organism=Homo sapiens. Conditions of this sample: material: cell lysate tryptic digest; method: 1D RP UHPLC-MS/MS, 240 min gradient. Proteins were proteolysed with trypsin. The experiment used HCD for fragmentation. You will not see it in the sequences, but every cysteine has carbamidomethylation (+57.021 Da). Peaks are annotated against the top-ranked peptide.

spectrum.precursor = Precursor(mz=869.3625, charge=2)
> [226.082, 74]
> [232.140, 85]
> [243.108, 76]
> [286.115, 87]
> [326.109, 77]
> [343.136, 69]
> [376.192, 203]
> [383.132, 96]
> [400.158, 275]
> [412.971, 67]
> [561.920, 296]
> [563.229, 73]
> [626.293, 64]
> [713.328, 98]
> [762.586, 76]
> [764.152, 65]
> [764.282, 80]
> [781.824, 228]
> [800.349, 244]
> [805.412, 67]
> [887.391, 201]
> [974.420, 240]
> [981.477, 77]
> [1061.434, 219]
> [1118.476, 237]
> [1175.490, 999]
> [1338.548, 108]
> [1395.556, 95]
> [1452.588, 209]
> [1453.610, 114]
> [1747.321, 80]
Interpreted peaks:
232.140,y2
376.192,y4
626.293,y6
713.328,y7
800.349,y8
887.391,y9
974.420,y10
1061.434,y11
1118.476,y12
1175.490,y13
1338.548,y14
1395.556,y15
1452.588,y16
286.115,b2
343.136,b3
400.158,b4
563.229,b5
764.282,b8
781.824,y17-H2O 2+
326.109,b3-NH3
383.132,b4-NH3
243.108,internal QGG
Shortlist: {"[Carbamyl]-NQGGYGGSSSSSSYGSGR": "confident"}
Modifications: carbamylation on the N-terminus
Monoisotopic mass: 1736.6986 Da
Mass error: +6.8 ppm
Matched intensity: 82%
Neutral mass: 1736.710 Da